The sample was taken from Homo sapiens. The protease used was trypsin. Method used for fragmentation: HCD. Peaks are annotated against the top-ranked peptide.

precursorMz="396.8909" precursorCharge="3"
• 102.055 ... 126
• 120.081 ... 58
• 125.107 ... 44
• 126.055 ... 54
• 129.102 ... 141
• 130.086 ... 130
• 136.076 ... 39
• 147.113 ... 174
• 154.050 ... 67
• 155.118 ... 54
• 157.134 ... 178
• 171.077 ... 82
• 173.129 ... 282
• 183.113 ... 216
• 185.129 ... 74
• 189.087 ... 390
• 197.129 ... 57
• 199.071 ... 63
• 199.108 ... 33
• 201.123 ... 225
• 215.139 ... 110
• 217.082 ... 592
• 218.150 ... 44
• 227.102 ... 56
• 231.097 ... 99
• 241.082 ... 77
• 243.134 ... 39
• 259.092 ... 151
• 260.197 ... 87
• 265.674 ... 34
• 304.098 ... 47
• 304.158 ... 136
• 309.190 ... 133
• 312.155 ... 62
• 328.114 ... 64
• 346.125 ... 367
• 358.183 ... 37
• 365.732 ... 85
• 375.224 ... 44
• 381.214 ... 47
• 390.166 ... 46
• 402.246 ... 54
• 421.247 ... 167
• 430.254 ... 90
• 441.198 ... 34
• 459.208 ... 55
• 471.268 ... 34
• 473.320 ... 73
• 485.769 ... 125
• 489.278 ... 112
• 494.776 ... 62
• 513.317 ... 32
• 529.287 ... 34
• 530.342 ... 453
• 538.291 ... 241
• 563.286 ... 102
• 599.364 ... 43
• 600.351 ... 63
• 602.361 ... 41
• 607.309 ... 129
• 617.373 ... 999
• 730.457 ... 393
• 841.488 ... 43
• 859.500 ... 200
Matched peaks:
| m/z | ion |
|---|---|
| 147.11 | y1 |
| 260.20 | y2 |
| 473.32 | y4 |
| 530.34 | y5 |
| 265.67 | y5++ |
| 617.37 | y6 |
| 309.19 | y6++ |
| 730.46 | y7 |
| 365.73 | y7++ |
| 859.50 | y8 |
| 430.25 | y8++ |
| 494.78 | y9++ |
| 538.29 | y10++ |
| 201.12 | b2 |
| 459.21 | b4 |
| 129.10 | y1-H2O |
| 130.09 | y1-NH3 |
| 513.32 | y5-NH3 |
| 599.36 | y6-H2O |
| 600.35 | y6-NH3 |
| 841.49 | y8-H2O |
| 421.25 | y8-H2O++ |
| 485.77 | y9-H2O++ |
| 529.29 | y10-H2O++ |
| 183.11 | b2-H2O |
| 312.16 | b3-H2O |
| 441.20 | b4-H2O |
| 173.13 | a2 |
| 189.09 | int. SE-CO |
| 199.07 | int. SE-H2O |
| 215.14 | int. EL-CO |
| 217.08 | int. SE |
| 231.10 | int. EE-CO |
| 241.08 | int. EE-H2O |
| 243.13 | int. EL |
| 259.09 | int. EE |
| 328.11 | int. SEE-H2O |
| 346.13 | int. SEE |
| 358.18 | int. SGGR |
| 102.06 | immonium E |
Interpretation: LSEELSGGRLK (0.70); alternatively LSEELSGGRIK (0.30)